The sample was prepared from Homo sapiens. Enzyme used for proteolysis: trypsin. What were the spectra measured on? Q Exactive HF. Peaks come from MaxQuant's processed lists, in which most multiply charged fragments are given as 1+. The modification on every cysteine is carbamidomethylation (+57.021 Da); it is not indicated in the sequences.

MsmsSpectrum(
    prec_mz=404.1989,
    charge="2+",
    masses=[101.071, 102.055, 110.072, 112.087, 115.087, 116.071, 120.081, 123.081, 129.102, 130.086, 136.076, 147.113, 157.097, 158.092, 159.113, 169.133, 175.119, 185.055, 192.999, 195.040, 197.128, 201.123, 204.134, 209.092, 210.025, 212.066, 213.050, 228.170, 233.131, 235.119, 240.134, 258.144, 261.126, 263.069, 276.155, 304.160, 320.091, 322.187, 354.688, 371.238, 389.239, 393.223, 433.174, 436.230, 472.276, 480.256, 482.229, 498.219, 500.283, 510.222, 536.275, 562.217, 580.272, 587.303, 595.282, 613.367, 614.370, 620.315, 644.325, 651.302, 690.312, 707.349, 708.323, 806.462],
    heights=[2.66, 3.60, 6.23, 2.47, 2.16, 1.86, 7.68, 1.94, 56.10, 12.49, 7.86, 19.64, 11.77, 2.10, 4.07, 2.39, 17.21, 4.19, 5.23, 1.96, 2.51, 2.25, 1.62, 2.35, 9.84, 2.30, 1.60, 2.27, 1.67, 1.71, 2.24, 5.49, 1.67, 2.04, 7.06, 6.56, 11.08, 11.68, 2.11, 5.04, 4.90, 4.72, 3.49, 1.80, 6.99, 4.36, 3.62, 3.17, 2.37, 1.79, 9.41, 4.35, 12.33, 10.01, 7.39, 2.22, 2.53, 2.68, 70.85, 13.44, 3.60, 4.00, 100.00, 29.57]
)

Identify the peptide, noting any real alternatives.
VGDM(ox)LEK - 99%

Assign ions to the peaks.
y1 = 147.11, y2 = 276.16, y3 = 389.24, y4 = 536.28, y5 = 651.30, y6 = 708.32, b2 = 157.10, y1-NH3 = 130.09, y2-H2O = 258.14, y4-CH4SO = 472.28, y5-CH4SO = 587.30, y6-CH4SO = 644.33, y6-H2O = 690.31, a2 = 129.10, internal-M(ox)L-CO = 233.13, internal-M(ox)L = 261.13, internal-DM(ox) = 263.07, internal-GDM(ox) = 320.09, internal-GDM(ox)L = 433.17, E immonium = 102.06

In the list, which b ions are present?
b2.